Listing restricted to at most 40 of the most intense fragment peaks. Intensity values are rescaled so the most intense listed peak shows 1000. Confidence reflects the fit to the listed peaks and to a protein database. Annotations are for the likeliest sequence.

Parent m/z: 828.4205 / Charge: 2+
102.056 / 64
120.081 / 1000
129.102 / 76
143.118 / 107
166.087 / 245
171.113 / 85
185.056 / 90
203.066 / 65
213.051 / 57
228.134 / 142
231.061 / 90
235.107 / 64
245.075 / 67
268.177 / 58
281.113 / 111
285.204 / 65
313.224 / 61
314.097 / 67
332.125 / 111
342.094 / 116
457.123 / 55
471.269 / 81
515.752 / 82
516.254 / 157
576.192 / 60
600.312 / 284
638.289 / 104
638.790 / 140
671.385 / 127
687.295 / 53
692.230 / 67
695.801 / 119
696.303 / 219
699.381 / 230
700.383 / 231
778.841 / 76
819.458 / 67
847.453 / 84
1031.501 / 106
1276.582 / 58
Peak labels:
| m/z | ion |
|---|---|
| 171.11 | b2 |
| 228.13 | b3 |
| 129.10 | y1-H2O |
| 143.12 | a2 |
| 102.06 | imm(E) |
| 120.08 | imm(F) |
Sequence: VAGIQGEEFYNTLSK (possible)
Measured neutral mass: 1654.826 Da

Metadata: In terms of species, the sample is from Neurospora crassa. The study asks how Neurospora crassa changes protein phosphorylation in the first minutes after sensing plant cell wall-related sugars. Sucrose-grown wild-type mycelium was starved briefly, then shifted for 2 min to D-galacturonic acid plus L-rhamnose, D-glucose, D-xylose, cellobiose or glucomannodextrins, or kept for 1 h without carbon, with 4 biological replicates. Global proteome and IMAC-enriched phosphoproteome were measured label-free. Proteins were subjected to digestion with trypsin. Spectra from Q Exactive.